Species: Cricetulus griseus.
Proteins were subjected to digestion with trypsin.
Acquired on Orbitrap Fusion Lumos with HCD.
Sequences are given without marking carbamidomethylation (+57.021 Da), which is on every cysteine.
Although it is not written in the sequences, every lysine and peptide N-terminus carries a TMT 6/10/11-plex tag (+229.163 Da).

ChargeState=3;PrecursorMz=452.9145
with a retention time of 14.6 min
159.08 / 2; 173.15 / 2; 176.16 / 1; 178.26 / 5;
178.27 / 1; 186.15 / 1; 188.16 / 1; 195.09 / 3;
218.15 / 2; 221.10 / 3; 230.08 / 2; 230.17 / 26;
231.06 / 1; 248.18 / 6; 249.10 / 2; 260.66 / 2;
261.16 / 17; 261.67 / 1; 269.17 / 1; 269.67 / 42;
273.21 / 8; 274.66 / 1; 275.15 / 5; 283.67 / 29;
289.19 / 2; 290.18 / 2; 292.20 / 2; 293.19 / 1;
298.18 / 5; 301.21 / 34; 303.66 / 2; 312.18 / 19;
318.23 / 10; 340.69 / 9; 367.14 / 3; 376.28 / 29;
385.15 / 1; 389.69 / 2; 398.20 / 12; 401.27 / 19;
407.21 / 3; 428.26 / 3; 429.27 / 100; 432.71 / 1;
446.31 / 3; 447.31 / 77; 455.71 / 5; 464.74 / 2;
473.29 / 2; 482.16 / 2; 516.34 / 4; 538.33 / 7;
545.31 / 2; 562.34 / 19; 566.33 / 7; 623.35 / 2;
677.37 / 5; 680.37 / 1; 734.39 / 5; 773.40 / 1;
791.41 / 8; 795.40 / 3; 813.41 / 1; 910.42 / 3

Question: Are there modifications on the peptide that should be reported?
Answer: Reportable modification: yes; deamidation on N7.

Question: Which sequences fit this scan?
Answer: AQHGGDN[Deamidated]AK (confidence 99%)

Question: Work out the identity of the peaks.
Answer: b2+ (429.27); y2+ (447.31); b1+ (301.21); b3++ (283.67); y1+ (376.28); intact tag (230.17); y3+ (562.34); a2+ (401.27); b4++ (312.18); b6++ (398.20); b5++ (340.69); y6+ (791.41); a1+ (273.21); a3+ (538.33); b3+ (566.33); y5+ (734.39); b3-NH3++ (275.15); b7++ (455.71); y4+ (677.37); b6+ (795.40); internal HG (195.09); b7+ (910.42); internal HGGD (367.14); y3-NH3+ (545.31); internal GGD (230.08); b4-NH3++ (303.66); b4+ (623.35); b6-NH3++ (389.69); y7++ (464.74); b3-H2O++ (274.66); y6-H2O+ (773.40); internal DN[Deamidated] (231.06); b5+ (680.37)